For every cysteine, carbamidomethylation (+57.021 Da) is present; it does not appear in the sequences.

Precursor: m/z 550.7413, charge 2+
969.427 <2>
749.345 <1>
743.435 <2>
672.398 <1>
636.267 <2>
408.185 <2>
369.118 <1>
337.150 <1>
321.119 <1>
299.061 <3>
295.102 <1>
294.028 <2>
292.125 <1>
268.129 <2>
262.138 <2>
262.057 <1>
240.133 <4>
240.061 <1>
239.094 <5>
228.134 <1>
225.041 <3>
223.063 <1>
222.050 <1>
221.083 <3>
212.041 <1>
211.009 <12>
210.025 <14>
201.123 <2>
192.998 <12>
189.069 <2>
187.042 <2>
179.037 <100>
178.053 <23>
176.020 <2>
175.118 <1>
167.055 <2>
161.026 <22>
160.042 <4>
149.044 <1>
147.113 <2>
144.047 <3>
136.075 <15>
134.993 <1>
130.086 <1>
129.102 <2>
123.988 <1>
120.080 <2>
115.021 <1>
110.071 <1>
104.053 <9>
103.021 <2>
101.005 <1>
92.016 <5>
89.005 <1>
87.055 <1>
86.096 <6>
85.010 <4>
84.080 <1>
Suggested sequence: MGYLNMEDK 85%; alternatively something else 15%
PTMs: none
Elemental formula: C46H73N11O16S2
Monoisotopic mass: 1099.4678 Da
Error: +0.2 ppm
Share of listed intensity explained: 15%
Cleavages seen: 6 of 8
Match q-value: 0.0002
Protein match: Long-chain-fatty-acid--CoA ligase ACSBG1 (Acsbg1, Q99PU5)
Residues: 524-532
Peptide ends: one end was not made by the enzyme
Peak labels:
136.075  Imm-Y
104.053  Imm-M
86.096  Imm-L/I
129.102  y1-H2O+
262.138  y2+
636.267  y5+
147.113  y1+
189.069  b2+
969.427  y8+
84.080  Imm-K-NH3
87.055  Imm-N
130.086  y1-NH3+
749.345  y6+

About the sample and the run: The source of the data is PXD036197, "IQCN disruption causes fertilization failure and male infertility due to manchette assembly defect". Source species: Mus musculus. Conditions of this sample: strain: C57BL/6J; material: testis; time: 8 weeks of age; extract: calmodulin immunoprecipitation eluate. The digest was prepared with trypsin. The spectra were recorded on Q Exactive HF. Fragment m/z values are singly charged equivalents where a charge could be assigned, and as recorded otherwise.